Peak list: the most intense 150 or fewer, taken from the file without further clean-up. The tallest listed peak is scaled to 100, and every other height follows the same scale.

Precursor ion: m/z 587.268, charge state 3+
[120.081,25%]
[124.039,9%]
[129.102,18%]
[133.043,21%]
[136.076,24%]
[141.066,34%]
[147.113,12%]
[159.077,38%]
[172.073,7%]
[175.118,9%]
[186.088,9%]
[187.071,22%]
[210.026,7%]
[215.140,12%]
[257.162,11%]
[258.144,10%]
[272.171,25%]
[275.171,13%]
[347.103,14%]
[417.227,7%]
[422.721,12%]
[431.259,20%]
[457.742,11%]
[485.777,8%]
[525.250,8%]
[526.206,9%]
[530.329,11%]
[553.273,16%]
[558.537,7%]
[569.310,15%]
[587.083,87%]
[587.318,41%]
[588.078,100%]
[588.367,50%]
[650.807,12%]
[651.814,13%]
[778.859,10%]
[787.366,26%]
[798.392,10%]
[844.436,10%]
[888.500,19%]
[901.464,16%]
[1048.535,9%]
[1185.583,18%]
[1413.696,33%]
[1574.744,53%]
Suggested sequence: GEC[+57.0215]LDHFGPGC[+57.0215]VGVQK [99%]
Modified residues: carbamidomethylation on C3 and carbamidomethylation on C11
Monoisotopic mass: 1758.7818 Da
Intensity explained: 40%
Bonds covered: 11 of 15
Specificity: one end was not made by the enzyme
Order not shown by the fragments: G1-E2, P9-C11, G13-V14
Fragment matches:
120.081: immonium F
129.102: y1-H2O+
133.043: immonium C(cam)
147.113: y1+
159.077: a2+
187.071: b2+
257.162: y2-H2O+
258.144: y2-NH3+
275.171: y2+
347.103: b3+
422.721: y8++
431.259: y4+
525.250: y14+++
526.206: int C[+57.0215]LDH
530.329: y5+
650.807: y12++
778.859: y14-NH3++
787.366: y14++
844.436: y8+
901.464: y9+
1048.535: y10+
1185.583: y11+
1413.696: y13+

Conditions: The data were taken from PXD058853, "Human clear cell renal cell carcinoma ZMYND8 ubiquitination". The analysed material came from Homo sapiens. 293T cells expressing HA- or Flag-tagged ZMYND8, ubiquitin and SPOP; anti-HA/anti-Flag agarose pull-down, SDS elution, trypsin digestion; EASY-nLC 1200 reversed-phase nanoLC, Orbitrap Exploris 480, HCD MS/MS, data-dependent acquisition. Protein cleavage by trypsin. Fragment peaks have been charge-reduced to 1+ wherever their charge could be determined.